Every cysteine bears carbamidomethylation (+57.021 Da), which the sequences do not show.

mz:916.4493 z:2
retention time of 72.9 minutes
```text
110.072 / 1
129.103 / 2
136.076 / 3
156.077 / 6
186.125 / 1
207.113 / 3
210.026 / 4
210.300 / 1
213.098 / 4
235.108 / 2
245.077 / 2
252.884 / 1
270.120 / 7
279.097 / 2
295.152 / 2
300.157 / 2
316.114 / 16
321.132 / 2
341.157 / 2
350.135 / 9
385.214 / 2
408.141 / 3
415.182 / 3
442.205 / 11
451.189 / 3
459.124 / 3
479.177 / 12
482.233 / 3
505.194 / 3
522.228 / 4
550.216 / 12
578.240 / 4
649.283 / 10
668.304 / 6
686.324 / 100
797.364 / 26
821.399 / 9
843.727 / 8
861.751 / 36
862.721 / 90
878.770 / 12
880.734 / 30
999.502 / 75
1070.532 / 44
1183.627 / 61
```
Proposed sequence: AYDEAVLAGKQPFTAGGH
Posterior probability: 99%
Modifications: none; Precursor mass error: -3.3 ppm; Explained intensity: 65%; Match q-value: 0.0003; Source protein: Uncharacterized protein (CHLRE_09g402300v5, A8J1J8); Location: 72-89; Precursor neutral mass: 1830.884 Da
Assignments: 156.077 [y1+], 213.098 [y2+], 270.120 [y3+], 341.157 [y4+], 442.205 [y5+], 686.324 [y7+], 999.502 [y10+], 1070.532 [y11+], 1183.627 [y12+], 235.108 [b2+], 350.135 [b3+], 479.177 [b4+], 550.216 [b5+], 649.283 [b6+], 797.364 [y8-NH3+], 207.113 [a2+], 186.125 [internal-GK], 245.077 [internal-DE], 279.097 [internal-YD], 300.157 [internal-EAV], 316.114 [internal-DEA], 408.141 [internal-YDE], 415.182 [internal-DEAV], 110.072 [immonium H], 136.076 [immonium Y]

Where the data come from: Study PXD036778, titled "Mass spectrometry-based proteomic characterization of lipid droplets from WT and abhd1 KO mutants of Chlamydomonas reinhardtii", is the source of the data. Source organism: Chlamydomonas reinhardtii. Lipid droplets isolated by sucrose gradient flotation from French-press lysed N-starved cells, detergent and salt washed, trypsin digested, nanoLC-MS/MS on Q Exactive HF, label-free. Sample details: material: isolated lipid droplets; treatment: nitrogen starvation; genotype: wild type. Digestion: trypsin. Spectra from Q Exactive HF.